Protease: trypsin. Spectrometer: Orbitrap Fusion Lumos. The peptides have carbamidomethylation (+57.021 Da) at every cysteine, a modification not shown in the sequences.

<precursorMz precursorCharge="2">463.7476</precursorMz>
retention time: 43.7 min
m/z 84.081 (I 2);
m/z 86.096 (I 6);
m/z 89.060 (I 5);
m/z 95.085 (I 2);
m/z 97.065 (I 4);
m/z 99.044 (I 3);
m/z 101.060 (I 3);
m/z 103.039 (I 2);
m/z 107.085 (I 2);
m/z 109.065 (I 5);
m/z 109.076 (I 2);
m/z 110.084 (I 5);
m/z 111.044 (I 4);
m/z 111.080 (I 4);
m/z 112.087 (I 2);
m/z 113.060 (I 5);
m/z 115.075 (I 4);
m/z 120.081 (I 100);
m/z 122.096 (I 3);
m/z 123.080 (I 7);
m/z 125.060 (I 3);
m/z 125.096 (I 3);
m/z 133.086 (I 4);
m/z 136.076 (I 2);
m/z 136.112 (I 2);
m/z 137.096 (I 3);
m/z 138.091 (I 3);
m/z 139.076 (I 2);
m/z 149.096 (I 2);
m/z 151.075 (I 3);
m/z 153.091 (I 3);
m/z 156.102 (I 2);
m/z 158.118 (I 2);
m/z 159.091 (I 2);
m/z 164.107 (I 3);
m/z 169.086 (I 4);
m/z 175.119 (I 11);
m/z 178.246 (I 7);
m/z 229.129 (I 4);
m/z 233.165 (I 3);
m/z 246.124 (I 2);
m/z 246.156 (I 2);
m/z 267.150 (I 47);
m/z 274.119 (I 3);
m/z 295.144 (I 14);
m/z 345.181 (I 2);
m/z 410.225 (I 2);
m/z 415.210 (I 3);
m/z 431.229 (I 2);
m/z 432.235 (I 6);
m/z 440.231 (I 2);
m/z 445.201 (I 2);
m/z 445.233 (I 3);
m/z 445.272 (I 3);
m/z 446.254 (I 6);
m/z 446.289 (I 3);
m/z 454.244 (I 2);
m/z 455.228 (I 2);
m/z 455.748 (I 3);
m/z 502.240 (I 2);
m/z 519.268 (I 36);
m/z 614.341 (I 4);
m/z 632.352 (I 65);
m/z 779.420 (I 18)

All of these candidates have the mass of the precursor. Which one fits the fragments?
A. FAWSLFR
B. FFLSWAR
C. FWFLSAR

FFLSWAR, choice B. The b and y ions that match come to 2 for A, 7 for B and 3 for C.

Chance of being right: 0.99
Fragment assignments: 86.10 Imm-L/I, 112.09 Imm-R-NH3, 120.08 Imm-F, 159.09 Imm-W, 175.12 y1, 229.13 y2-NH3, 246.12 int(SW-CO), 246.16 y2, 267.15 a2, 274.12 int(SW), 295.14 b2, 415.21 y3-NH3, 432.24 y3, 502.24 y4-NH3, 519.27 y4, 614.34 y5-H2O, 632.35 y5, 779.42 y6